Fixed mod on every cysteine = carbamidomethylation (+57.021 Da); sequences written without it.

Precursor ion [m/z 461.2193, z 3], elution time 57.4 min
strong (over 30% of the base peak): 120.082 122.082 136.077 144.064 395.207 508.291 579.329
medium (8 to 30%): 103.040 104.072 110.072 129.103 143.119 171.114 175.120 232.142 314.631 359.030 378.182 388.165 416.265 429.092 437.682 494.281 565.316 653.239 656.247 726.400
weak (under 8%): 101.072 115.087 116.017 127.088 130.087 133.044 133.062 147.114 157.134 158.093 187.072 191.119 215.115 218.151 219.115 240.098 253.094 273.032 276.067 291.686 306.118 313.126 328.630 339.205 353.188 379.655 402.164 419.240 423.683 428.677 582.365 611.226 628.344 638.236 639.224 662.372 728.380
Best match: CDKDHFAIYGR (0.99)
Theoretical neutral mass: 1380.6245 Da | Precursor error: +8.4 ppm | Matched intensity: 49% | Backbone bonds with an ion: 7 of 10 | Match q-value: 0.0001 | Precursor neutral mass: 1380.636 Da
Interpreted peaks: 110.072 (immonium H); 120.082 (immonium F); 133.044 (a1+); 136.077 (immonium Y); 158.093 (y1-NH3+); 175.120 (y1+); 191.119 (FA-CO internal); 215.115 (y2-NH3+); 219.115 (FA internal); 232.142 (y2+); 253.094 (DH internal); 276.067 (b2+); 328.630 (b5++); 378.182 (y3-NH3+); 395.207 (y3+); 402.164 (b6++); 428.677 (b7-H2O++); 437.682 (b7++); 508.291 (y4+); 579.329 (y5+); 638.236 (b5-H2O+); 639.224 (b5-NH3+); 656.247 (b5+); 726.400 (y6+)

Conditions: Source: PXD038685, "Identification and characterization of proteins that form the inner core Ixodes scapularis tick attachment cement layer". The study's record names Ixodes scapularis and Oryctolagus cuniculus. The sample: extract: urea protein extract, trypsin digest. Protease: trypsin. The instrument in this experiment was Q Exactive HF.